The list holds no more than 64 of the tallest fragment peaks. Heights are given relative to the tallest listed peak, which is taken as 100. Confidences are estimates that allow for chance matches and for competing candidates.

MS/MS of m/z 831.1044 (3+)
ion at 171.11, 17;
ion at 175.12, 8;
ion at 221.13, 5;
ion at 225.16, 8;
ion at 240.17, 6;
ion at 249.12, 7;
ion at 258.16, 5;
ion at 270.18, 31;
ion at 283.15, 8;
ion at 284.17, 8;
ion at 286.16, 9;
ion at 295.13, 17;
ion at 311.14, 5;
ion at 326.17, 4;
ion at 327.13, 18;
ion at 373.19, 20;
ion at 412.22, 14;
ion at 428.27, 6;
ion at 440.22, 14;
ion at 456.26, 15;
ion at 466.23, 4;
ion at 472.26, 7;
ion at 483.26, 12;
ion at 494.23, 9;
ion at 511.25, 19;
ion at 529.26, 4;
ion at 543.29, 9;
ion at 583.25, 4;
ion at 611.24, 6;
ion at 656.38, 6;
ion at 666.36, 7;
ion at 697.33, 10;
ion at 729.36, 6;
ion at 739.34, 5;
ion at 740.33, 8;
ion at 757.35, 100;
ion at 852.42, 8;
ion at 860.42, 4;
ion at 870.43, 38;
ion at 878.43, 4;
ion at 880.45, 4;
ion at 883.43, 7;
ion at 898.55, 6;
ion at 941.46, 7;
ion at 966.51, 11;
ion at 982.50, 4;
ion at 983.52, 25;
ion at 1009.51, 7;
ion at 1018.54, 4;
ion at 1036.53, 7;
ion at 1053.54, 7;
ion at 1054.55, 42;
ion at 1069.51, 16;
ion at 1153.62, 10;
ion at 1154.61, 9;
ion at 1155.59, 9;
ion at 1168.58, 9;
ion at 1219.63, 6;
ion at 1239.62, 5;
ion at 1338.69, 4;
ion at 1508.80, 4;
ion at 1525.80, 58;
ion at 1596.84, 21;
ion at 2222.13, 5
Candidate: GIVWPDNIAPFQVAILPMNMHK (almost certain, 99%)
PTMs: none
Theoretical neutral mass: 2490.2916 Da
Precursor neutral mass: 2490.291 Da
Order taken from the database: G1-I2, P5-I8, P10-Q12, P17-M18, N19-M20, H21-K22
Matched peaks: b2 = 171.11, int. VW-28 = 258.16, b3 = 270.18, y2 = 284.17, int. VW = 286.16, int. PDN = 327.13, int. PFQ = 373.19, a4 = 428.27, int. PDNI = 440.22, b4 = 456.26, int. PFQV = 472.26, int. PDNIA = 511.25, y4 = 529.26, int. PFQVA = 543.29, int. PMNMH = 611.24, int. PFQVAI = 656.38, y6-17 = 740.33, y6 = 757.35, y7 = 870.43, b9 = 966.51, y8 = 983.52, y18(2+) = 1018.54, y9 = 1054.55, y10 = 1153.62, b12 = 1338.69, b14 = 1508.80, y13 = 1525.80, y14 = 1596.84, y19 = 2222.13

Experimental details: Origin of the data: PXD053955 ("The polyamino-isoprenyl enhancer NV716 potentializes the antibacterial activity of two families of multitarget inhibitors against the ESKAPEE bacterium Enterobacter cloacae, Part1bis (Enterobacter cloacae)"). organism=Enterobacter cloacae. Recorded for this sample: strain: ATCC 23355; material: cell lysate; extract: streptavidin enrichment of click-labelled proteins. Proteins were cut into peptides with trypsin. Instrument for these spectra: Q Exactive Plus. The software merged each recognised isotope cluster into one peak at charge 1.